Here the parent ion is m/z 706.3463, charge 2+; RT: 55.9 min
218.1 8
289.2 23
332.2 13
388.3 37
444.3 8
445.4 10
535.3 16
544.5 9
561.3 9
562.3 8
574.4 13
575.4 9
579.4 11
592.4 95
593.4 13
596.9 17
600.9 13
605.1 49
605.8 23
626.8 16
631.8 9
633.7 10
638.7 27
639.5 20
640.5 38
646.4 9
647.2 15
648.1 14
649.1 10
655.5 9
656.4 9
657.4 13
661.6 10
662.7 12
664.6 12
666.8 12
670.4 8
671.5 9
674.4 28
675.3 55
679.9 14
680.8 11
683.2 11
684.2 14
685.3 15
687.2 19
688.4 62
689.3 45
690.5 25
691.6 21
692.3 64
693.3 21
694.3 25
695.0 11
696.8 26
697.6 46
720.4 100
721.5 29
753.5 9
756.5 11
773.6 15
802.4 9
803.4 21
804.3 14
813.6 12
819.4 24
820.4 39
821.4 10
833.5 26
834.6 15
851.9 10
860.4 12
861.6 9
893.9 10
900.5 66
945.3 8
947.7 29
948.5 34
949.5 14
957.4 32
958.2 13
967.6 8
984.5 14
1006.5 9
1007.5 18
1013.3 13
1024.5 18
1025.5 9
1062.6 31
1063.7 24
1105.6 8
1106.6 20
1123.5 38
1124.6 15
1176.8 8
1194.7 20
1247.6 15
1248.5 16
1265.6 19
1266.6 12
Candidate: DSFDNIQGFVAAK
Confidence: 99%
Elemental formula: C63H94N16O21 | Monoisotopic mass: 1410.6779 Da | Error: +0.1 ppm | Explained intensity: 48% | Bond coverage: 11 of 12 | Precursor neutral mass: 1410.678 Da | Residues the ladder does not order: D1-S2
Fragment assignments: {"y2 +AK": 218.1, "y3 +A": 289.2, "y4 +V": 388.3, "y5 +F": 535.3, "y6 +G": 592.4, "y7 +Q": 720.4, "y8 +I": 833.5, "y9 +N": 947.7, "y10 +D": 1062.6, "y11^2+ +F": 605.1, "b5": 579.4, "b6 +I": 692.3, "b7 +Q": 820.4, "b9 +GF": 1024.5, "b10 +V": 1123.5, "b11 +A": 1194.7, "b12 +A": 1265.6, "b3-18": 332.2, "b5-18": 561.3, "b6-17": 675.3, "b7-18": 802.4, "b7-17": 803.4, "b10-17": 1106.6, "b12-18": 1247.6, "b12-17": 1248.5, "p-18^2+": 697.6, "y6 13C": 593.4, "b6 13C": 693.3, "y7 13C": 721.5, "b7-17 13C": 804.3, "b7 13C": 821.4, "y8 13C": 834.6, "b9 13C": 1025.5, "y10 13C": 1063.7, "b10 13C": 1124.6, "b12 13C": 1266.6}

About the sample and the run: Sample details: run type: fraction series; organism: Methanosaeta and Candidatus Velamenicoccus archaeovorus (enrichment culture); material: cells; medium: methanogenic medium with limonene as carbon source; fraction: gel slice 02. Digestion enzyme: trypsin. Note that the data were acquired on LTQ Orbitrap Velos with CID fragmentation. The fragment scans are low resolution (about ±0.5 m/z).